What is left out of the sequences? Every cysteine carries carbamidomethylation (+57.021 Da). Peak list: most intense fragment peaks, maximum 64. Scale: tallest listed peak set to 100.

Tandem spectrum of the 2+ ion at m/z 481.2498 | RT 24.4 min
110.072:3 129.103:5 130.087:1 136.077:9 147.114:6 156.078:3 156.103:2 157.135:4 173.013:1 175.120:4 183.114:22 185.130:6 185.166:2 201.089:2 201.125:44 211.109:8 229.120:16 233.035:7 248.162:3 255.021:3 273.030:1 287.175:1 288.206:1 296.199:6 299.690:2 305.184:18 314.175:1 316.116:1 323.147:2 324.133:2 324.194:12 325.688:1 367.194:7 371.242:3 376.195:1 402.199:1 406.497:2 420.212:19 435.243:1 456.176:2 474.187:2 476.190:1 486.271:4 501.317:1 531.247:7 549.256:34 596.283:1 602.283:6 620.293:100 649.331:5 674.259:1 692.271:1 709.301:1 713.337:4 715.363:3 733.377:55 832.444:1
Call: EVIAEDGTK
Match confidence: 0.99
Could also be: none
Modified residues: none | Share of listed intensity explained: 78% | Protein match: Transcription initiation factor TFIID subunit 7-like (TAF7L, Q5H9L4) | Species: Homo sapiens | Measured neutral mass: 960.485 Da | Stretches of unproven order: none
Interpreted peaks:
mz,ion
129.103,y1-H2O
130.087,y1-NH3
147.114,y1
157.135,int IA-CO
185.130,int IA
201.089,int AE
201.125,a2
211.109,b2-H2O
229.120,b2
248.162,y2
287.175,y3-H2O
305.184,y3
314.175,int IAE
316.116,int AED
324.194,b3-H2O
367.194,y7++
402.199,y4-H2O
420.212,y4
531.247,y5-H2O
549.256,y5
602.283,y6-H2O
620.293,y6
715.363,y7-H2O
733.377,y7
832.444,y8

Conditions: Sampled organism(s): Homo sapiens. Precursor fragmentation: HCD.